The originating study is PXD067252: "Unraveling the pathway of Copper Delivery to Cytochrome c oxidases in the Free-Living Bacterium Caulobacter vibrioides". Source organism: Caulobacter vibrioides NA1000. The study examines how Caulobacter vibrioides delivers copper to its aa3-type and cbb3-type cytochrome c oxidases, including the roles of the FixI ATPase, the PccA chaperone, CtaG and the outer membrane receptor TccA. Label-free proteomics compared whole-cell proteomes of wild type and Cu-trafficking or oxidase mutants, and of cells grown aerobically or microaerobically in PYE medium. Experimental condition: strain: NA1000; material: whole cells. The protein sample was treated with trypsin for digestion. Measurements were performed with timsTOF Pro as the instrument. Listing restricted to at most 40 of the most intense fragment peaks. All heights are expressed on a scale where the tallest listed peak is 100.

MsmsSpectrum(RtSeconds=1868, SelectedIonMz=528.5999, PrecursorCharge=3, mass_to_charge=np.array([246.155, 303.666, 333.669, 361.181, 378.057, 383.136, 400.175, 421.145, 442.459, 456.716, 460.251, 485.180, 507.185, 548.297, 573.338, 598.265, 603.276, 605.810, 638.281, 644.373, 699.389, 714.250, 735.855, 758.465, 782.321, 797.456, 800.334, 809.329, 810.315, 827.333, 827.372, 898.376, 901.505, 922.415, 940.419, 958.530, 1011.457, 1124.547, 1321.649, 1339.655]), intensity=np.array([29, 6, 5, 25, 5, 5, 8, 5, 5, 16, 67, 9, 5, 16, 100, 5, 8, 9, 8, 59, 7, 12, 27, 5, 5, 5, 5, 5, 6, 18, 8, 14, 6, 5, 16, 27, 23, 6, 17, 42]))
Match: IMEDHGGSLALVDAR (very strong)
Modifications: none; Error: +0.3 ppm; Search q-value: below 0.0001; Stretches of unproven order: G7-S8, A14-R15
Peak identities: y2 (246.155) | y3 (361.181) | y4 (460.251) | y11^2 (548.297) | y5 (573.338) | y12^2 (605.810) | y6 (644.373) | y14^2 (735.855) | b8-H2O (809.329) | b8 (827.333) | y9 (901.505) | b9-H2O (922.415) | b9 (940.419) | y10 (958.530) | b10 (1011.457) | b11 (1124.547) | y13-H2O (1321.649) | y13 (1339.655)